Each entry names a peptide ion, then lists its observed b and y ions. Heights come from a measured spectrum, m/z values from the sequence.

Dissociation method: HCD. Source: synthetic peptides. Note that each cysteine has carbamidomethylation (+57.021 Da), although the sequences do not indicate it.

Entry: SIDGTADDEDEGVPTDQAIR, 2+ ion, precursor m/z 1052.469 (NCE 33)
175.119=9 (y1); 201.123=3 (b2); 288.203=2 (y2); 316.150=2 (b3); 359.240=4 (y3); 373.172=1 (b4); 474.219=1 (b5); 487.299=17 (y4); 545.257=1 (b6); 602.326=3 (y5)
660.284=1 (b7); 703.373=2 (y6); 775.310=1 (b8); 800.426=100 (y7); 899.495=4 (y8); 904.353=1 (b9); 956.516=17 (y9); 1085.559=8 (y10); 1200.585=11 (y11); 1329.628=6 (y12)
1444.655=7 (y13); 1559.682=8 (y14); 1630.719=7 (y15); 1731.767=1 (y16); 1788.788=1 (y17); 1903.815=1 (y18)

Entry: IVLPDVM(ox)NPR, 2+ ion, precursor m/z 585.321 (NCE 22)
213.160=56 (b2); 326.244=32 (b3); 422.703=72 (y7++); 479.245=91 (y8++); 528.779=2 (y9++); 533.250=1 (y4); 632.318=3 (y5); 747.345=2 (y6); 844.398=100 (y7); 957.482=24 (y8)

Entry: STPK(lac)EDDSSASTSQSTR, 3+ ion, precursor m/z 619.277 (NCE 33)
175.119=17 (y1); 189.087=50 (b2); 276.167=6 (y2); 363.199=30 (y3); 383.688=4 (y7++); 423.180=6 (b7++); 486.256=7 (b4); 491.257=37 (y4); 578.289=91 (y5); 615.298=4 (b5)
679.337=66 (y6); 766.369=100 (y7); 834.371=9 (y15++); 837.406=32 (y8); 845.352=7 (b7); 924.438=12 (y9); 932.384=4 (b8); 1011.470=5 (y10); 1019.416=4 (b9); 1241.524=5 (y12)
1370.567=8 (y13)

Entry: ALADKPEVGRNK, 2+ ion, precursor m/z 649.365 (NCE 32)
147.113=4 (y1); 185.128=24 (b2); 256.166=5 (b3); 371.193=11 (b4); 400.225=6 (y7++); 464.272=19 (y8++); 474.278=5 (y4); 499.287=4 (b5); 521.786=6 (y9++); 557.304=20 (y10++)
573.347=6 (y5); 576.312=4 (b11++); 613.846=5 (y11++); 799.442=100 (y7); 927.537=11 (y8); 1042.564=7 (y9); 1113.601=13 (y10)

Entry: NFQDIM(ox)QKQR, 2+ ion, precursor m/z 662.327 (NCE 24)
175.119=33 (y1); 262.119=47 (b2); 303.178=38 (y2); 390.177=35 (b3); 410.229=6 (y6++); 431.272=8 (y3); 505.204=41 (b4); 531.772=98 (y8++); 559.331=26 (y4); 605.306=78 (y9++)
618.288=18 (b5); 706.366=49 (y5); 765.324=6 (b6); 819.451=43 (y6); 934.477=100 (y7); 1021.477=6 (b8); 1062.536=66 (y8); 1149.536=18 (b9)